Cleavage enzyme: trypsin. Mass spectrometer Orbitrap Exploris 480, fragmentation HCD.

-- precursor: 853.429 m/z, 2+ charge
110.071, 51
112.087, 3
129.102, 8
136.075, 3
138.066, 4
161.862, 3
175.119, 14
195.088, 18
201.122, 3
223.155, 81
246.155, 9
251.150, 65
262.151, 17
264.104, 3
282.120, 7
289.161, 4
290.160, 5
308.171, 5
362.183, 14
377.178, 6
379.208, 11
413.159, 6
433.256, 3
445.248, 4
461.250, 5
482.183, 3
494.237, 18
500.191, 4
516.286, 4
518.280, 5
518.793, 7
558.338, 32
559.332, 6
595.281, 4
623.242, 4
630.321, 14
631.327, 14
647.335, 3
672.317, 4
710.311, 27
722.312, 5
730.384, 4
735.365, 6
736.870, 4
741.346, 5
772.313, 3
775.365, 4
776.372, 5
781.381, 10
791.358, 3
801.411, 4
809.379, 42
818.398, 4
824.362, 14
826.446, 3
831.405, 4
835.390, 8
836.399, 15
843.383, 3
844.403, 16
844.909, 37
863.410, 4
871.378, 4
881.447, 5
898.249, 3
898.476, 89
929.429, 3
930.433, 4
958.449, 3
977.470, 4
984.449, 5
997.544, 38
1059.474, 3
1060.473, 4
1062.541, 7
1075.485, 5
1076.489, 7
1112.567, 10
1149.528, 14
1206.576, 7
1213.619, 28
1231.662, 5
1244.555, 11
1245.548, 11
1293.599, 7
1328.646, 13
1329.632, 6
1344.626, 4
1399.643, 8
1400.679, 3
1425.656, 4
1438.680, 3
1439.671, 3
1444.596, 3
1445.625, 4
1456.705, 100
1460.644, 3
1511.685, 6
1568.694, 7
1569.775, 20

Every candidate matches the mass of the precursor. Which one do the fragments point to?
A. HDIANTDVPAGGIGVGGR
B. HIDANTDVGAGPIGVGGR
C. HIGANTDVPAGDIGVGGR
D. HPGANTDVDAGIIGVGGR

C: HIGANTDVPAGDIGVGGR.

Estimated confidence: 0.90
Fragment matches: 110.071 imm H | 112.087 imm R-NH3 | 175.119 y1 | 223.155 a2 | 251.150 b2 | 289.161 y3 | 290.160 b3-H2O | 308.171 b3 | 379.208 b4 | 445.248 y5 | 558.338 y6 | 730.384 y8 | 791.358 b8-NH3 | 801.411 y9 | 844.909 prec-NH3++ | 881.447 y10-NH3 | 898.476 y10 | 997.544 y11 | 1112.567 y12 | 1213.619 y13 | 1400.679 b15-NH3 | 1438.680 y16-NH3 | 1439.671 y16-NH3 isotope | 1456.705 b16-H2O
Looks chimeric with: HGSMSGSGAVIVMDDSR (2+), giving 195.088 b2 | 262.151 y2 | 282.120 b3 | 377.178 y3 | 413.159 b4 | 500.191 b5 | 623.242 y5 | 722.312 y6 | 871.378 b10 | 984.449 b11 | 1206.576 y12 | 1511.685 y15 | 1568.694 y16